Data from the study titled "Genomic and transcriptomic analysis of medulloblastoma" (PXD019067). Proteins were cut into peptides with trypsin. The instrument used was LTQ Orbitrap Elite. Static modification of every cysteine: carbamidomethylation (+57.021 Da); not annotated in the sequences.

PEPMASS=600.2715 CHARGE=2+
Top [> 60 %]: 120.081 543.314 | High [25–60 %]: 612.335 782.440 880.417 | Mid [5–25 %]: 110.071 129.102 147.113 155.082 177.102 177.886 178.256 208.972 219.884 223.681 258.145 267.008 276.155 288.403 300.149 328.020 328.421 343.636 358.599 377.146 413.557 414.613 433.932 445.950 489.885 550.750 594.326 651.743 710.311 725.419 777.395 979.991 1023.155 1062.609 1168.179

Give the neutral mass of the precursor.
1198.528 Da, from (m/z − 1.00728) × 2.

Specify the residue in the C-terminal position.
Lysine, K.

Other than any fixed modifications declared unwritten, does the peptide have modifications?
Yes, it carries phosphorylation on S6.

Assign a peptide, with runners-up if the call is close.
DGFGLS[Phospho]PGIEK, high

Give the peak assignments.
m/z 120.081: imm. F
m/z 129.102: y1-H2O
m/z 147.113: y1
m/z 155.082: int. PG
m/z 258.145: y2-H2O
m/z 276.155: y2
m/z 377.146: b4
m/z 543.314: y5
m/z 612.335: y6-H3PO4
m/z 710.311: y6
m/z 725.419: y7-H3PO4
m/z 782.440: y8-H3PO4
m/z 880.417: y8

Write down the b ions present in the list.
b4.

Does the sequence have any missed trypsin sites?
Count: 0.

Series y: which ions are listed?
y1, y2, y5, y6 and y8.